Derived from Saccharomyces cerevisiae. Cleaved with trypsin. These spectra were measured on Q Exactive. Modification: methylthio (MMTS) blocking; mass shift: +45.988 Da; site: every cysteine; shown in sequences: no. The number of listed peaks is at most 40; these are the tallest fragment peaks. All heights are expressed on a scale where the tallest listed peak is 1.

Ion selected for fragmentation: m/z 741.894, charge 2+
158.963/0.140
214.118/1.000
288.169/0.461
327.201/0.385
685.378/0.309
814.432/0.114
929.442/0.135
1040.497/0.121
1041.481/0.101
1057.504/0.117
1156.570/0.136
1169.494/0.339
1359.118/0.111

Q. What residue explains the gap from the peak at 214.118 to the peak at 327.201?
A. Gap: 113.083 | Match: leucine or isoleucine (L/I) | Residue mass: 113.084

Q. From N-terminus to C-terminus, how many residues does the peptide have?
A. 13 residues in total.

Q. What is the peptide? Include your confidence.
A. VNIVQDEPVNVEK
Estimated confidence: confident, 99%

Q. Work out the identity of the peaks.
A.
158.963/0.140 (unknown)
214.118/1.000 (b(2))
288.169/0.461 (unknown)
327.201/0.385 (b(3))
685.378/0.309 (y(6))
814.432/0.114 (y(7))
929.442/0.135 (y(8))
1040.497/0.121 (y(9)-17)
1041.481/0.101 (unknown)
1057.504/0.117 (y(9))
1156.570/0.136 (y(10))
1169.494/0.339 (unknown)
1359.118/0.111 (unknown)

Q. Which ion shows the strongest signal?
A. The ion observed at m/z 214.118 is b(2). It represents the first 2 residues (VN), charge 1+.

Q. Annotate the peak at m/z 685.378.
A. The annotation at m/z 685.378 is y(6), which stands for the last 6 residues (PVNVEK), charge 1+.

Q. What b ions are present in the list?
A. b2 and b3.

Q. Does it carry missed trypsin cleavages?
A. Missed cleavages: none.